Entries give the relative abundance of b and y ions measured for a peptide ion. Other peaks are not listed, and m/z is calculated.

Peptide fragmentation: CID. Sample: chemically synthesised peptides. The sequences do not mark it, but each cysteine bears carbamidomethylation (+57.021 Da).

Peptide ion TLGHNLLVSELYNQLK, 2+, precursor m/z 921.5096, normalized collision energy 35
260.197   1 y2
272.160   1 b3
388.255   3 y3
409.219   8 b4
424.753   1 b8++
468.269   1 b9++
497.764   1 y8++
502.298   14 y4
523.262   11 b5
532.790   1 b10++
547.298   1 y9++
589.332   2 b11++
636.346   25 b6
660.382   1 y11++
665.362   20 y5
670.864   1 b12++
717.404   2 y12++
727.886   1 b13++
749.430   29 b7
778.446   25 y6
785.933   13 y13++
791.915   8 b14++
848.457   52 b15++
848.499   52 b8
907.488   16 y7
935.531   6 b9
994.520   100 y8
1064.573   10 b10
1093.589   71 y9
1177.658   16 b11
1206.673   57 y10
1319.757   25 y11
1340.721   13 b12
1433.800   29 y12
1454.764   4 b13
1570.859   1 y13
1582.822   4 b14
1627.880   3 y14
1695.906   3 b15

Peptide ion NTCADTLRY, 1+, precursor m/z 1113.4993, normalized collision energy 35
338.182   2 y2
376.129   1 b3
447.166   1 b4
451.266   7 y3
552.314   100 y4
562.193   3 b5
663.240   3 b6
667.341   7 y5
738.378   5 y6
776.324   3 b7
898.409   6 y7
932.425   50 b8
999.456   7 y8

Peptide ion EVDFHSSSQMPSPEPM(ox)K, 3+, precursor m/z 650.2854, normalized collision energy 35
229.118   1 b2
294.148   1 y2
309.152   2 y5++
314.640   1 b5++
344.145   1 b3
358.156   1 b6++
391.201   8 y3
401.194   49 y7++
401.672   22 b7++
445.188   1 b8++
466.714   13 y8++
491.214   8 b4
509.217   10 b9++
520.244   1 y4
530.744   2 y9++
574.737   51 b10++
617.296   17 y5
617.776   17 y11++
623.264   8 b11++
661.292   1 y12++
666.780   4 b12++
704.328   6 y6
715.305   1 b6
715.306   1 b13++
779.828   7 b14++
801.381   100 y7
802.337   34 b7
803.355   11 y14++
828.354   1 b15++
889.369   1 b8
932.422   6 y8
1017.427   7 b9
1060.480   1 y9
1148.468   15 b10
1234.544   1 y11

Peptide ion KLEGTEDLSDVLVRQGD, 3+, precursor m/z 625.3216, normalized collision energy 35
186.118   1 b3++
191.066   3 y2
238.117   1 y4++
242.186   4 b2
287.651   1 y5++
319.125   12 y3
344.193   7 y6++
371.229   3 b3
387.187   1 b7++
393.727   4 y7++
428.250   2 b4
443.729   7 b8++
451.241   3 y8++
475.226   67 y4
487.245   6 b9++
529.298   6 b5
544.759   28 b10++
551.299   4 y10++
574.294   93 y5
594.293   78 b11++
608.812   2 y11++
650.835   64 b12++
658.341   5 b6
673.333   3 y12++
687.378   55 y6
700.369   49 b13++
723.857   2 y13++
773.368   3 b7
778.420   100 b14++
786.447   7 y7
842.449   67 b15++
870.960   26 b16++
873.431   9 y16++
886.452   4 b8
901.474   5 y8
973.484   3 b9
988.506   2 y9
1088.511   7 b10
1187.579   7 b11
1300.663   1 b12

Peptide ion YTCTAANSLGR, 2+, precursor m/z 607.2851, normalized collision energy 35
175.119   2 y1
232.140   21 y2
265.118   14 b2
345.224   14 y3
395.214   1 y8++
425.149   12 b3
432.257   31 y4
475.230   94 y9++
525.753   29 y10++
526.197   29 b4
546.299   42 y5
597.234   68 b5
617.337   100 y6
668.271   16 b6
688.374   53 y7
782.314   12 b7
789.421   65 y8
869.346   4 b8
949.452   80 y9
982.430   13 b9
1039.451   4 b10
1050.500   6 y10

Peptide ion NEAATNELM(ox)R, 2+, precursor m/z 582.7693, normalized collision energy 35
175.119   7 y1
244.093   52 b2
315.130   61 b3
322.154   17 y2
339.666   1 y5++
386.167   36 b4
390.189   1 y6++
435.238   17 y3
461.227   5 y8++
487.215   19 b5
525.748   5 y9++
564.281   30 y4
601.258   4 b6
678.324   46 y5
730.300   5 b7
779.372   92 y6
843.384   6 b8
850.409   82 y7
921.446   100 y8
990.420   11 b9
1050.488   1 y9

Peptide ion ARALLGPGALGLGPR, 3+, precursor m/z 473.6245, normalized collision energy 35
165.100   1 y3++
175.119   1 y1
206.637   1 b4++
221.642   1 y4++
228.146   1 b2
250.153   1 y5++
263.179   1 b5++
272.172   13 y2
291.690   1 b6++
299.183   1 b3
306.695   7 y6++
329.193   83 y3
340.216   2 b7++
342.214   3 y7++
368.727   4 b8++
370.724   1 y8++
404.245   33 b9++
412.267   1 b4
419.251   15 y9++
442.277   24 y4
447.761   8 y10++
460.787   95 b10++
489.298   32 b11++
499.299   100 y5
504.303   1 y11++
525.351   5 b5
545.840   92 b12++
560.846   2 y12++
574.351   30 b13++
582.372   7 b6
596.364   2 y13++
612.383   15 y6
622.877   1 b14++
674.415   1 y14++
679.425   1 b7
683.420   2 y7
736.446   2 b8
740.441   2 y8
807.484   12 b9
837.494   1 y9
894.516   1 y10
920.568   1 b10
977.589   2 b11

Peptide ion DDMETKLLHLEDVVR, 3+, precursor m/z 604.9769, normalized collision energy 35
175.119   2 y1
187.132   1 y3++
231.061   6 b2
274.187   2 y2
309.166   1 y5++
362.102   7 b3
365.708   4 y6++
373.256   24 y3
417.189   1 b7++
434.238   41 y7++
488.283   23 y4
490.780   8 y8++
491.144   15 b4
542.261   58 b9++
547.322   14 y9++
592.192   12 b5
598.803   47 b10++
611.369   11 y10++
617.325   48 y5
661.893   100 y11++
663.324   14 b11++
720.837   30 b12++
726.414   76 y12++
730.409   70 y6
770.372   8 b13++
791.935   54 y13++
819.906   7 b14++
833.371   8 b7
849.448   5 y14++
867.468   15 y7
946.455   23 b8
980.552   7 y8
1083.514   6 b9
1093.636   4 y9
1221.731   1 y10
1322.779   1 y11
1440.667   1 b12

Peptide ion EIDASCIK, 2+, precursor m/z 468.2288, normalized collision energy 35
147.113   11 y1
243.134   9 b2
254.133   1 y4++
260.197   9 y2
347.165   17 y6++
358.161   3 b3
420.228   42 y3
429.198   3 b4
507.260   100 y4
516.230   2 b5
578.297   22 y5
676.261   2 b6
693.324   38 y6
789.345   6 b7
806.408   3 y7

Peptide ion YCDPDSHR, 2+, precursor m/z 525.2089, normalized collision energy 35
175.119   6 y1
306.148   3 y5++
312.178   4 y2
324.101   32 b2
363.662   3 y6++
399.210   15 y3
438.153   5 b7++
439.128   55 b3
443.677   15 y7++
514.237   16 y4
611.290   100 y5
651.208   7 b5
726.317   80 y6
738.240   4 b6
875.299   4 b7
886.347   5 y7

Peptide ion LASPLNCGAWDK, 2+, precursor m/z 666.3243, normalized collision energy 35
262.140   2 y2
272.160   12 b3
369.213   1 b4
425.679   1 y7++
448.219   4 y3
482.221   3 y8++
482.297   3 b5
519.256   3 y4
530.748   64 y9++
574.264   100 y10++
576.278   5 y5
596.340   2 b6
609.782   5 y11++
736.308   7 y6
756.371   2 b7
813.392   1 b8
850.351   14 y7
884.429   2 b9
963.435   3 y8
1060.488   34 y9
1070.509   2 b10
1147.520   13 y10
1185.536   4 b11
1218.557   1 y11

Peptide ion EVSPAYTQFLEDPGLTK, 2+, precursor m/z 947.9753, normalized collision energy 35
316.150   1 b3
361.245   2 y3
413.203   1 b4
418.266   2 y4
436.740   1 y8++
484.240   3 b5
515.319   100 y5
574.303   1 y10++
624.827   1 y11++
630.346   40 y6
647.304   13 b6
706.359   3 y12++
741.877   3 y13++
748.351   7 b7
759.388   34 y7
872.472   36 y8
876.410   10 b8
883.454   1 y16++
1019.541   46 y9
1023.478   11 b9
1136.562   14 b10
1147.599   28 y10
1248.647   79 y11
1265.605   19 b11
1380.632   40 b12
1411.710   24 y12
1477.685   1 b13
1482.747   3 y13
1534.706   1 b14
1579.800   13 y14
1647.790   5 b15
1666.832   4 y15
1748.838   2 b16